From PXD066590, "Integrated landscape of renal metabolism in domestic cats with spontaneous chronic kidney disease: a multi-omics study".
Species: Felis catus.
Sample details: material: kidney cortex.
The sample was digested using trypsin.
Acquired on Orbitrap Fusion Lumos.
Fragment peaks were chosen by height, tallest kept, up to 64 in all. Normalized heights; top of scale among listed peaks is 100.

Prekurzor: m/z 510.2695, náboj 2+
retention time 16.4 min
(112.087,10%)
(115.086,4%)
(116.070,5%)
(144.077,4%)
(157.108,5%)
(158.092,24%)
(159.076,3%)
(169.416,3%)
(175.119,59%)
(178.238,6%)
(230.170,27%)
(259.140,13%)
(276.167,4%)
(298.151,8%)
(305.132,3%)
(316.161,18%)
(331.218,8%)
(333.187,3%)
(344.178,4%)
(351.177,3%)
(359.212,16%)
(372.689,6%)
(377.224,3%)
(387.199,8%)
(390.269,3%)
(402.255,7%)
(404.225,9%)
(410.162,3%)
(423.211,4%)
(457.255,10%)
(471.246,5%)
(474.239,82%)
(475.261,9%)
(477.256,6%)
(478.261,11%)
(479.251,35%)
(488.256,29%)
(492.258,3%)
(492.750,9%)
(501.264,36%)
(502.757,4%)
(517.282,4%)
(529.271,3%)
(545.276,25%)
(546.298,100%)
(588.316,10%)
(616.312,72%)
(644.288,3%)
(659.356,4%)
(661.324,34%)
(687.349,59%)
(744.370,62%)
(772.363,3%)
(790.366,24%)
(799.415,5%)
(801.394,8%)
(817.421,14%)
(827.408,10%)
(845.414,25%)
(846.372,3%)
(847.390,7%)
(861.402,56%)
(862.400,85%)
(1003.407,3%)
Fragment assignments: y_1 +R at 175.119, y_2 +T at 276.167, y_3 +G at 333.187, y_4 +A at 404.225, y_5 +A at 475.261, y_6 +A at 546.298, y_7 +D at 661.324, b_1 +(+229.16)-E at 359.212, b_2 +D at 474.239, b_3 +A at 545.276, b_4 +A at 616.312, b_5 +A at 687.349, b_6 +G at 744.370, b_7 +T at 845.414, y_1-H2O at 157.108, y_1-NH3 at 158.092, y_2-NH3 at 259.140, y_3-NH3 at 316.161, y_4-NH3 at 387.199, y_5-H2O at 457.255, y_6-NH3 at 529.271, b_7-H2O at 827.408, a_1 at 331.218, a_3 at 517.282, a_4 at 588.316, a_5 at 659.356, a_7 at 817.421, p-H2O 2+ at 501.264, int. GT at 159.076, Imm-R-NH3 at 112.087, whole tag at 230.170
Assignment: (+229.16)-EDAAAGTR
Posterior probability: 99%
Other possibilities: none found
Formula: C38[13C]4H71N12[15N]O16
Monoisotopic mass: 1018.5246 Da
Matched intensity: 68%
Bond coverage: 7 of 7
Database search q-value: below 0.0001
Source protein: Amidohydrolase-related domain-containing protein (DPYS, A0ABI7YJM2)
Location: 523-530
Species: Felis catus
Precursor neutral mass: 1018.524 Da